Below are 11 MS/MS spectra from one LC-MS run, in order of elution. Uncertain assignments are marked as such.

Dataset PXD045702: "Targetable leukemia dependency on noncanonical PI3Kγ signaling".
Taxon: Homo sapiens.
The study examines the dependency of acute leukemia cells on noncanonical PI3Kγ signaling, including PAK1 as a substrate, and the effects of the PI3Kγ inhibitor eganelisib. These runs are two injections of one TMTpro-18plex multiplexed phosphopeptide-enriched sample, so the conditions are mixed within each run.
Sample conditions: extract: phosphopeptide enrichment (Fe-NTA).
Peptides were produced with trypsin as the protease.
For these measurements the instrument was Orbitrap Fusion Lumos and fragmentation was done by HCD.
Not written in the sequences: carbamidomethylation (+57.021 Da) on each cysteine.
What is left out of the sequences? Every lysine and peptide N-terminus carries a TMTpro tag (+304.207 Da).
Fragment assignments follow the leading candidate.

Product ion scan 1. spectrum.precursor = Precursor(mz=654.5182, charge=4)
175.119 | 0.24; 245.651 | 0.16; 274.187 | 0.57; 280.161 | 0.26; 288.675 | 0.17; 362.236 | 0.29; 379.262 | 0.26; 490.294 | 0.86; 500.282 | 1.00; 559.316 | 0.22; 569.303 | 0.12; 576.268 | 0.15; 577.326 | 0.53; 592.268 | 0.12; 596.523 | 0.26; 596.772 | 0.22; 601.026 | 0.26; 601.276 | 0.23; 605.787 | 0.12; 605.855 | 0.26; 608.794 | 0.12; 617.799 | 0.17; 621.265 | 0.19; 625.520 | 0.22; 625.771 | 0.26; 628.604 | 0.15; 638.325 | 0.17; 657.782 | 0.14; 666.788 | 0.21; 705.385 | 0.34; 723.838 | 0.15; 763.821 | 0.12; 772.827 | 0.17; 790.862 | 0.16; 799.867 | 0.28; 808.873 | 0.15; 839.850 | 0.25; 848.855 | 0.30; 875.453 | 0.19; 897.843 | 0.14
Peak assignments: 175.119 [y1] | 274.187 [y2] | 500.282 [y4] | 362.236 [b1] | 490.294 [b2] | 577.326 [b3] | 705.385 [b4] | 569.303 [y5-H3PO4] | 666.788 [y11-H3PO4++] | 772.827 [y13-H3PO4++] | 559.316 [b3-H2O] | 875.453 [b6-H3PO4]
Ranking:
1. GQSQTS[+79.9663]PDHRS[+79.9663]DTSS[+79.9663]PEVR (35%)
2. GQSQTS[+79.9663]PDHRSDTS[+79.9663]S[+79.9663]PEVR (35%)
3. GQSQTS[+79.9663]PDHRSDT[+79.9663]SS[+79.9663]PEVR (15%)
4. something else (15%)
These differ only in where the modification sits.
Neutral mass: 2614.044 Da

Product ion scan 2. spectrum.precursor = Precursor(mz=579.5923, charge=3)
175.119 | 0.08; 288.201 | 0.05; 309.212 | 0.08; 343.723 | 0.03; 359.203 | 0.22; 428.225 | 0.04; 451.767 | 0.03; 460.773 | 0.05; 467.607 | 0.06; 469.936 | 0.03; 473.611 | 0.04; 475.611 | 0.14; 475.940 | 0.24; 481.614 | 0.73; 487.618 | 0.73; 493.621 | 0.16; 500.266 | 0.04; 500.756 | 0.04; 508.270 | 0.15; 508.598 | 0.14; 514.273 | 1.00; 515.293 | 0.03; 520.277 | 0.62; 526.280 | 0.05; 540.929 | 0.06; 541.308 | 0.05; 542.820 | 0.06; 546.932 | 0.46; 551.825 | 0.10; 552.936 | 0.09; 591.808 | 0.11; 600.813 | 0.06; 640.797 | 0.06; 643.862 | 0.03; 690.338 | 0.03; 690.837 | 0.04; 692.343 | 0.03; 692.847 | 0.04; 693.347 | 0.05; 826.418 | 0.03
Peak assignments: 175.119 [y1] | 359.203 [y3] | 309.212 [b2++] | 428.225 [y4-H3PO4] | 541.308 [y5-H3PO4] | 343.723 [b3-H3PO4++] | 500.756 [b5-H3PO4++] | 640.797 [b7-H3PO4++] | 546.932 [p-H3PO4+++]
Ranking:
1. RRS[+79.9663]FS[+79.9663]IS[+79.9663]PSR (90%)
Modified residues: phosphorylation on S3, phosphorylation on S5 and phosphorylation on S7
Error: +1.0 ppm
Backbone bonds with an ion: 3 of 9
Neutral mass: 1735.755 Da

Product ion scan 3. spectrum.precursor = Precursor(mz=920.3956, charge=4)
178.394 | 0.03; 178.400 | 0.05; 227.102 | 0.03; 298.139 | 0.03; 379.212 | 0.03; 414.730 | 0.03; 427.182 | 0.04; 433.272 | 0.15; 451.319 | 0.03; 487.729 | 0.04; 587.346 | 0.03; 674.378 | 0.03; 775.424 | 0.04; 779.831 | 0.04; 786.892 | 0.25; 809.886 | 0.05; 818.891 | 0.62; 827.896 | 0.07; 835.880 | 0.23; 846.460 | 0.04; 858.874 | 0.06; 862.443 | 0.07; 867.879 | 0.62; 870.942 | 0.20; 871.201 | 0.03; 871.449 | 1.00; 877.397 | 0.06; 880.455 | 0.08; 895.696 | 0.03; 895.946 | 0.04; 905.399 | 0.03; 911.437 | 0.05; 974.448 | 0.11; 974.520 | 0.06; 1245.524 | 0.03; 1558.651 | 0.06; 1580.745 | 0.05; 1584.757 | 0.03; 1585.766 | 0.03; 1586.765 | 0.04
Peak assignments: 877.397 [y9] | 974.448 [y10] | 487.729 [y10++] | 433.272 [b1] | 587.346 [b3] | 674.378 [b4] | 775.424 [b5] | 846.460 [b6] | 974.520 [b7] | 1245.524 [y13-H3PO4] | 1558.651 [y16-H3PO4] | 779.831 [y16-H3PO4++]
Ranking:
1. QPGSTAQYDAGAGSPEAEPTDSDS[+79.9663]PPSSSADASR as its M+1 isotope (65%)
2. QPGSTAQYDAGAGSPEAEPTDS[+79.9663]DSPPSSSADASR as its M+1 isotope (20%)
3. something else (15%)
These differ only in where the modification sits.
Neutral mass: 3677.553 Da (M+1 peak)

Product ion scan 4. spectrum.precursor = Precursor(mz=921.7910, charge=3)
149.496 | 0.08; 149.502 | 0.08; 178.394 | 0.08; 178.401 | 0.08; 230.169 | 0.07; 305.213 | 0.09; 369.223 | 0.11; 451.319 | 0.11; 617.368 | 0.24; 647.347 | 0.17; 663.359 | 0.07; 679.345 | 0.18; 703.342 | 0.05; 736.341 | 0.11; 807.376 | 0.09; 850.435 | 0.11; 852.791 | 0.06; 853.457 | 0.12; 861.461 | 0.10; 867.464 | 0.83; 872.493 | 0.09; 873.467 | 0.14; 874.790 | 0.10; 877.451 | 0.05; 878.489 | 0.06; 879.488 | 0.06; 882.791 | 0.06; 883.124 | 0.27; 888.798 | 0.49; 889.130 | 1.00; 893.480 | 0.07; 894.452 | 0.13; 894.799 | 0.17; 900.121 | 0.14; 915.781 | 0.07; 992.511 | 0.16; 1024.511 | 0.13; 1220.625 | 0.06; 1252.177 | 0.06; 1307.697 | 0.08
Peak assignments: 369.223 [y3] | 679.345 [y12++] | 1024.511 [y19++] | 703.342 [b10++] | 647.347 [y12-CH4SO++] | 992.511 [y19-CH4SO++] | 617.368 [b3-H3PO4] | 1307.697 [b10-H3PO4] | 888.798 [p-H3PO4+++] | 900.121 [p-CH4SO+++] | 915.781 [p-NH3+++] | 305.213 [whole tag] | 889.130 [p-H3PO4+++ iso1]
Ranking:
1. SRS[+79.9663]PGPPQVDGTPTM[+15.9949]SLERPPR as its M+1 isotope (50%)
2. S[+79.9663]RSPGPPQVDGTPTM[+15.9949]SLERPPR as its M+1 isotope (5%)
3. something else (45%)
These differ only in where the modification sits.
Neutral mass: 2762.351 Da (M+1 peak)

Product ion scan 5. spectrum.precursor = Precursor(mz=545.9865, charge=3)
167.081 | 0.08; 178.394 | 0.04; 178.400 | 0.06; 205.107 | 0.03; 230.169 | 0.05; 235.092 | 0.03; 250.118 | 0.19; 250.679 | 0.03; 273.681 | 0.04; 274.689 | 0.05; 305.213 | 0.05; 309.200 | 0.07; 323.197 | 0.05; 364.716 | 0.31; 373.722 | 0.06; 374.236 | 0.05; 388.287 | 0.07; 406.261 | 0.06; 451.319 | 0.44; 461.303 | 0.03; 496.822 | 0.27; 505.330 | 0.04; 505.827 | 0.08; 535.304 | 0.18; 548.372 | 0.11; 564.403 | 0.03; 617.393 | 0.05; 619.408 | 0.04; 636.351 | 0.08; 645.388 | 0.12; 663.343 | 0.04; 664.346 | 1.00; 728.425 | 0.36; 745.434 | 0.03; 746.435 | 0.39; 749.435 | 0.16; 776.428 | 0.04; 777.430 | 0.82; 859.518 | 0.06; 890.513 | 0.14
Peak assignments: 451.319 [y1] | 548.372 [y2] | 274.689 [y2++] | 617.393 [y3] | 309.200 [y3++] | 746.435 [y4] | 373.722 [y4++] | 859.518 [y5] | 406.261 [b1] | 535.304 [b2] | 664.346 [b3] | 777.430 [b4] | 890.513 [b5] | 728.425 [y4-H2O] | 364.716 [y4-H2O++] | 636.351 [a3] | 749.435 [a4] | 167.081 [int S[-18.0106]P] | 305.213 [whole tag]
Ranking:
1. TEELIES[-18.0106]PK (90%)
Modified residues: dehydration on S7
Error: +0.0 ppm
Backbone bonds with an ion: 8 of 8
Neutral mass: 1634.938 Da

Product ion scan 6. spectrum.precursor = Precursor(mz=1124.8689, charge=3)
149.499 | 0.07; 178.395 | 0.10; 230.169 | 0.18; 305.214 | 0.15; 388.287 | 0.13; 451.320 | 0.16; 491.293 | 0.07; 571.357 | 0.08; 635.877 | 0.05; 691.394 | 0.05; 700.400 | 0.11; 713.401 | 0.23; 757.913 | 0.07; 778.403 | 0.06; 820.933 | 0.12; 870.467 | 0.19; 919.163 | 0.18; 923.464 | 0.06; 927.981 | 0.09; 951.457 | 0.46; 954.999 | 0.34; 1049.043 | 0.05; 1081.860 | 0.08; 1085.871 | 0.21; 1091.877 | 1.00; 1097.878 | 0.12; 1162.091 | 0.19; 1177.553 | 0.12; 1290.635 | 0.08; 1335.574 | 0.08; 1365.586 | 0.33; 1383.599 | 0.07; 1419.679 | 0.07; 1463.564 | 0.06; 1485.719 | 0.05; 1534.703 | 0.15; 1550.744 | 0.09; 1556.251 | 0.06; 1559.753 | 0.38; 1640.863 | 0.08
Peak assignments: 1463.564 [y14] | 491.293 [b1] | 778.403 [b4] | 713.401 [b8++] | 954.999 [b13++] | 1365.586 [y14-H3PO4] | 1419.679 [b23-H3PO4++] | 305.214 [whole tag]
Ranking:
1. WSAEASGKPSPSDPGS[+79.9663]GTATMMNSSSR as its M+1 isotope (15%)
2. WSAEASGKPSPSDPGSGTATMMNSS[+79.9663]SR as its M+1 isotope (10%)
3. WSAEASGKPSPSDPGSGTATMMNS[+79.9663]SSR as its M+1 isotope (10%)
4. WSAEASGKPSPSDPGSGTATMMNSSS[+79.9663]R as its M+1 isotope (10%)
5. something else (55%)
These differ only in where the modification sits.
Neutral mass: 3371.585 Da (M+1 peak)

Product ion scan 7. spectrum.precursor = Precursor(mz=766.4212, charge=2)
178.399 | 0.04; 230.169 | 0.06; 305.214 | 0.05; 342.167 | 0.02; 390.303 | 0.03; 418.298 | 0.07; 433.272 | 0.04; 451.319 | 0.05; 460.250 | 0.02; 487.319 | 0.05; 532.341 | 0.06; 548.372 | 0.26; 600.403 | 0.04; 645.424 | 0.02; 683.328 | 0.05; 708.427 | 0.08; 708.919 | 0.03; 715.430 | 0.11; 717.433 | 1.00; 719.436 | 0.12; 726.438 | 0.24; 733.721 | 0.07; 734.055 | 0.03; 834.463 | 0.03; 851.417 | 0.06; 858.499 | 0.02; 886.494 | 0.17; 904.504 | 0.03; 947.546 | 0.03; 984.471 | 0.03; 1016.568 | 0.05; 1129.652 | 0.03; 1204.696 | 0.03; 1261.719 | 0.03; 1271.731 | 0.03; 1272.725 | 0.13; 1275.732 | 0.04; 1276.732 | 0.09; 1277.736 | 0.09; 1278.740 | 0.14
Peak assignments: 451.319 [y1] | 548.372 [y2] | 719.436 [y4] | 834.463 [y5] | 947.546 [y6] | 418.298 [b1] | 984.471 [b6] | 1016.568 [y7-H3PO4] | 487.319 [b2-H3PO4] | 600.403 [b3-H3PO4] | 715.430 [b4-H3PO4] | 886.494 [b6-H3PO4] | 390.303 [a1] | 717.433 [p-H3PO4++] | 305.214 [whole tag]
Ranking:
1. LS[+79.9663]LDGNPK (99%)
Modified residues: phosphorylation on S2
Error: -1.7 ppm
Backbone bonds with an ion: 6 of 7
Neutral mass: 1530.828 Da

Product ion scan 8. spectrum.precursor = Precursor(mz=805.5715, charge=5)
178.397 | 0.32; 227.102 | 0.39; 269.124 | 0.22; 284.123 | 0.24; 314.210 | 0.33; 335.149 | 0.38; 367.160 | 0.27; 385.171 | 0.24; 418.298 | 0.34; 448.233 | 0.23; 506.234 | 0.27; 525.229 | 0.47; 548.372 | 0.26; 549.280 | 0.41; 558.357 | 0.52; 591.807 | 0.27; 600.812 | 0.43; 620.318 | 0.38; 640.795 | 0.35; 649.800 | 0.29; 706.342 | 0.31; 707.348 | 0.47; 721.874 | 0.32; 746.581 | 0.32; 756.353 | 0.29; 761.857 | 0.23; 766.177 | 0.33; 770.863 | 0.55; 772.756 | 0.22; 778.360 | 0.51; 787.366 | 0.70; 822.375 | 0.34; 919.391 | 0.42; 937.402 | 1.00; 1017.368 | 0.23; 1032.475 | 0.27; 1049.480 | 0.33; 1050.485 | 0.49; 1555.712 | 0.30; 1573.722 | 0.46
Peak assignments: 335.149 [y2] | 448.233 [y3] | 549.280 [y4] | 620.318 [y5] | 707.348 [y6] | 822.375 [y7] | 937.402 [y8] | 1050.485 [y9] | 1573.722 [y16] | 787.366 [y16++] | 418.298 [b1] | 919.391 [y8-H2O] | 1032.475 [y9-H2O] | 1555.712 [y16-H2O] | 778.360 [y16-H2O++] | 1049.480 [y22-H2O++] | 558.357 [b3-H3PO4] | 227.102 [int PE] | 269.124 [int PGGG] | 284.123 [int PEG] | 385.171 [int PEGT]
Ranking:
1. LAS[+79.9663]PS[+79.9663]GSTSSGLEVVAPEGTSAPGGGPGTLDDSATICR as its M+1 isotope (30%)
2. LAS[+79.9663]PSGS[+79.9663]TSSGLEVVAPEGTSAPGGGPGTLDDSATICR as its M+1 isotope (20%)
3. LAS[+79.9663]PSGSTS[+79.9663]SGLEVVAPEGTSAPGGGPGTLDDSATICR as its M+1 isotope (15%)
4. LAS[+79.9663]PSGSTSS[+79.9663]GLEVVAPEGTSAPGGGPGTLDDSATICR as its M+1 isotope (10%)
5. something else (25%)
These differ only in where the modification sits.
Neutral mass: 4022.821 Da (M+1 peak)

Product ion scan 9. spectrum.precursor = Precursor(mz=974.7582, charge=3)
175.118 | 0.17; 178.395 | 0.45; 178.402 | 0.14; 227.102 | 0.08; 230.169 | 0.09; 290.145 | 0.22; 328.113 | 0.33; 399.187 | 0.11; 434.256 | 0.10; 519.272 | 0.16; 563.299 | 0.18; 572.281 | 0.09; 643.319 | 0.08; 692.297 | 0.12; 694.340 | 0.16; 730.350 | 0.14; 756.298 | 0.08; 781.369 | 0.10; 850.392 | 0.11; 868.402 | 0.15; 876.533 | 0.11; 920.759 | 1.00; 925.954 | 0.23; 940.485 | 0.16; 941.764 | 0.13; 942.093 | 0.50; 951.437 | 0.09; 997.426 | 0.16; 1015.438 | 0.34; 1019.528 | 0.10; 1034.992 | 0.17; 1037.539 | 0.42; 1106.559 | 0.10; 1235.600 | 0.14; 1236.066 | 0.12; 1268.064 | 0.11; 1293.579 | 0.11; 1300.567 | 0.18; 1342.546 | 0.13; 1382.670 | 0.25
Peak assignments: 175.118 [y1] | 572.281 [y4] | 643.319 [y5] | 730.350 [y6] | 940.485 [y8] | 1037.539 [y9] | 519.272 [y9++] | 434.256 [b1] | 563.299 [b2] | 694.340 [b3] | 781.369 [b4] | 868.402 [b5] | 1015.438 [b6] | 1342.546 [b9] | 1019.528 [y9-H2O] | 1106.559 [y10-H3PO4] | 1235.600 [y11-H3PO4] | 1382.670 [y12-H3PO4] | 850.392 [b5-H2O] | 951.437 [b6-CH4SO] | 997.426 [b6-H2O] | 941.764 [p-H3PO4+++] | 328.113 [int PDD] | 942.093 [p-H3PO4+++ iso1]
Ranking:
1. EEMSSM[+15.9949]PDDVFES[+79.9663]PPLSASYFR as its M+1 isotope (99%)
Modified residues: oxidation on M6 and phosphorylation on S13
Backbone bonds with an ion: 13 of 21
Neutral mass: 2921.253 Da (M+1 peak)

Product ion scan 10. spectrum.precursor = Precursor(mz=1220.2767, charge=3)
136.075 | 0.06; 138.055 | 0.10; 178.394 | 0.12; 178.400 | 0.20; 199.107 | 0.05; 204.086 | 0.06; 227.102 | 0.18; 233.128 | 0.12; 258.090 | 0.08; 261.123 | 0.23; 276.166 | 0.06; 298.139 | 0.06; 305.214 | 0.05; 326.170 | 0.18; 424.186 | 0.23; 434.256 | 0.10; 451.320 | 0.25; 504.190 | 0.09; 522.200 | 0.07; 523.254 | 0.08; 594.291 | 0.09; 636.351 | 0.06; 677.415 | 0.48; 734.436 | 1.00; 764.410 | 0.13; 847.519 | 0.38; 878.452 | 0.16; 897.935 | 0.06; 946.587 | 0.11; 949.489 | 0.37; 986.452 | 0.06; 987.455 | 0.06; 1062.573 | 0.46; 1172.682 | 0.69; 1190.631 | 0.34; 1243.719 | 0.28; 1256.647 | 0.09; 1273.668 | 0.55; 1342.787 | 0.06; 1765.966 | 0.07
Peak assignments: 451.320 [y1] | 677.415 [y3] | 734.436 [y4] | 847.519 [y5] | 946.587 [y6] | 1172.682 [y8] | 1243.719 [y9] | 1342.787 [y10] | 1765.966 [y13] | 434.256 [b1] | 636.351 [b3] | 764.410 [b4] | 878.452 [b5] | 949.489 [b6] | 1062.573 [b7] | 1190.631 [b8] | 1273.668 [b9-H3PO4] | 199.107 [int TP] | 227.102 [int PE] | 233.128 [int PY-CO] | 258.090 [int PC] | 261.123 [int PY] | 298.139 [int APE] | 326.170 [int PEV] | 424.186 [int PYY] | 522.200 [int PCYT] | 523.254 [int PYYV] | 594.291 [int PYYVA] | 136.075 [Y immonium] | 305.214 [whole tag]
Ranking:
1. ETTQNALQT[+79.9663]PCYTPYYVAPEVLGPEK as its M+1 isotope (80%)
2. ETTQNALQTPCYT[+79.9663]PYYVAPEVLGPEK as its M+1 isotope (20%)
These differ only in where the modification sits.
Neutral mass: 3657.808 Da (M+1 peak)

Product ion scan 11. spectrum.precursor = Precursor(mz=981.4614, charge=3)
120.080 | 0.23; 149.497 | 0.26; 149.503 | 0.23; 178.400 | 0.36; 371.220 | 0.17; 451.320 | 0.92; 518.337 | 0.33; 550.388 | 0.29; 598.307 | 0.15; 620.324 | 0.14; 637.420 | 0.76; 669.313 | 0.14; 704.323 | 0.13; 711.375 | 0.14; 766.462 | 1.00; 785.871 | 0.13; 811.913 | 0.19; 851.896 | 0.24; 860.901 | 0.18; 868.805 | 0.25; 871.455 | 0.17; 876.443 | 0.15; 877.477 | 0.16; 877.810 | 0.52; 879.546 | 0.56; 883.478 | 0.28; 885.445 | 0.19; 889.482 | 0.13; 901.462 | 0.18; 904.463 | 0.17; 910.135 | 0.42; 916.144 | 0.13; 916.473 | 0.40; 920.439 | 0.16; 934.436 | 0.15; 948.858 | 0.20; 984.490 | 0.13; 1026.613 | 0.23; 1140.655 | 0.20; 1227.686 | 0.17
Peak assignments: 451.320 [y1] | 550.388 [y2] | 637.420 [y3] | 766.462 [y4] | 879.546 [y5] | 1026.613 [y6] | 1140.655 [y7] | 1227.686 [y8] | 518.337 [b2] | 371.220 [b5-H3PO4++] | 669.313 [b11-H3PO4++] | 120.080 [F immonium]
Ranking:
1. GRPGS[+79.9663]GTS[+79.9663]GVDS[+79.9663]LSNFIESVK (60%)
2. GRPGS[+79.9663]GT[+79.9663]SGVDS[+79.9663]LSNFIESVK (20%)
3. GRPGS[+79.9663]GTS[+79.9663]GVDSLS[+79.9663]NFIESVK (10%)
These differ only in where the modification sits.
Neutral mass: 2941.362 Da